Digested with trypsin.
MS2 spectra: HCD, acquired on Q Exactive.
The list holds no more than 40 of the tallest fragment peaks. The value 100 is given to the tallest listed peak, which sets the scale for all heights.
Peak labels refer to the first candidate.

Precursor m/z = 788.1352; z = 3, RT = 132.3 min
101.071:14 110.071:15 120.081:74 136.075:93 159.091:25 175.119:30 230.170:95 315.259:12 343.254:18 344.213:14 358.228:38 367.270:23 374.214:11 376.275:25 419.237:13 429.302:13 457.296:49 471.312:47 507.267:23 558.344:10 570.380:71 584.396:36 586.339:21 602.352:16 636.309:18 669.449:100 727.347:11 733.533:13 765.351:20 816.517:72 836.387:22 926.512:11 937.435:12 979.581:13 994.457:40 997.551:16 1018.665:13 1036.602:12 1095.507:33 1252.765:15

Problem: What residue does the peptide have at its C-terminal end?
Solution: Lysine, written K.

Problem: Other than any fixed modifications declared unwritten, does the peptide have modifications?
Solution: Yes, the peptide bears a TMT 6/10/11-plex tag on the N-terminus, a TMT 6/10/11-plex tag on K15 and a TMT 6/10/11-plex tag on K16.

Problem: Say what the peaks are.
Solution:
- 376.275: y1 +K[+229.1629]
- 733.533: y2 +K[+229.1629]
- 367.270: y2 2+
- 1018.665: y5 +GLD
- 1252.765: y7 +AY
- 343.254: b1 +[+229.1629]-I
- 457.296: b2 +N
- 586.339: b3 +E
- 926.512: b7
- 997.551: b8 +A
- 315.259: a1
- 429.302: a2
- 558.344: a3
- 136.075: immonium Y
- 230.170: cleaved tag

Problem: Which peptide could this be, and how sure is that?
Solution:
1) [+229.1629]-INEPTAAAIAYGLDK[+229.1629]K[+229.1629] [99%]

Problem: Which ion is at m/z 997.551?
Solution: That's b8 at m/z 997.551, in other words the first 8 residues (INEPTAAA), charge 1+.

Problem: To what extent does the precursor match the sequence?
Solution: The error is -1.6 ppm, given a calculated m/z of 788.1365.

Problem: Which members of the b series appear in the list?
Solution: b1, b2, b3, b7 and b8.

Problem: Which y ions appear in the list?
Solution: y1, y2, y5 and y7.